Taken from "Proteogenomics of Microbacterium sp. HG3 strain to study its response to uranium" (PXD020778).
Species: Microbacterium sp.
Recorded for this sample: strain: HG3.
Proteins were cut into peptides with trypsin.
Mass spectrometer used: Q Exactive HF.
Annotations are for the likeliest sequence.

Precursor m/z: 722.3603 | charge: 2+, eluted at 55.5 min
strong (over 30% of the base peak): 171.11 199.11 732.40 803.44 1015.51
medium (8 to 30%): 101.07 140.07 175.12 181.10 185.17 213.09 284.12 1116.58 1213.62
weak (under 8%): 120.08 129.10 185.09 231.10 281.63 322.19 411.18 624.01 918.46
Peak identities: 175.12 -> y1, 322.19 -> y2, 732.40 -> y6, 803.44 -> y7, 1015.51 -> y9, 1116.58 -> y10, 1213.62 -> y11, 231.10 -> b2, 213.09 -> b2-H2O, 171.11 -> internal TP-CO, 181.10 -> internal TP-H2O, 199.11 -> internal TP, 284.12 -> internal PDA, 120.08 -> imm. F
Possible sequences:
1) ETPTPDAPAIEFR (confident)
Precursor mass error: +1.3 ppm; Share of listed intensity explained: 84%; Cleavages seen: 7 of 12; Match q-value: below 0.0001; Observed mass: 1442.706 Da